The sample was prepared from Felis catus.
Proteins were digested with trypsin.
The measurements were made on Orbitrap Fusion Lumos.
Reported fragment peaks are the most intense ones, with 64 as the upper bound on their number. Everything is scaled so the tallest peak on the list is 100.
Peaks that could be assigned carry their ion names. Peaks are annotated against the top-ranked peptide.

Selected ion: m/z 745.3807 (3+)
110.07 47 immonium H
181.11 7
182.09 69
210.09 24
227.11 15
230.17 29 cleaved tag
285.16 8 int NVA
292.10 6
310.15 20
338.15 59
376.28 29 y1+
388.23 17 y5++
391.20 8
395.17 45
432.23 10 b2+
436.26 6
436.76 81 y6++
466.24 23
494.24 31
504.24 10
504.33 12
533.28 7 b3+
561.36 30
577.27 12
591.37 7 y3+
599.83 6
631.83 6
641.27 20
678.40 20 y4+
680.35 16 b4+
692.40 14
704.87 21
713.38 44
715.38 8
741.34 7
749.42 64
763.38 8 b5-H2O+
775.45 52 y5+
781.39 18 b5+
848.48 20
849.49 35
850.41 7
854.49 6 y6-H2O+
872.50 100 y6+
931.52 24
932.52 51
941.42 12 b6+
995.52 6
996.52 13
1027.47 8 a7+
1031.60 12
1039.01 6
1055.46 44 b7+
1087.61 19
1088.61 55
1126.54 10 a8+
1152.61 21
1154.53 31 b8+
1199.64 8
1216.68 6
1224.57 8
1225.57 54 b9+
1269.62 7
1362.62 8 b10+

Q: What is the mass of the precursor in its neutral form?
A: Evaluating 3 × (m/z − 1.00728) gives 2233.120 Da.

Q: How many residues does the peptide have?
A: The peptide is 16 residues long.

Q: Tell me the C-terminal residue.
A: Lysine, K.

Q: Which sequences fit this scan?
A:
* (+229.16)-SDTFTC(+57.02)NVAHPPSNTK(+229.16) (0.99)

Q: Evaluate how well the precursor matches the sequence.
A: Error 0.0 ppm vs. calculated m/z 745.3807.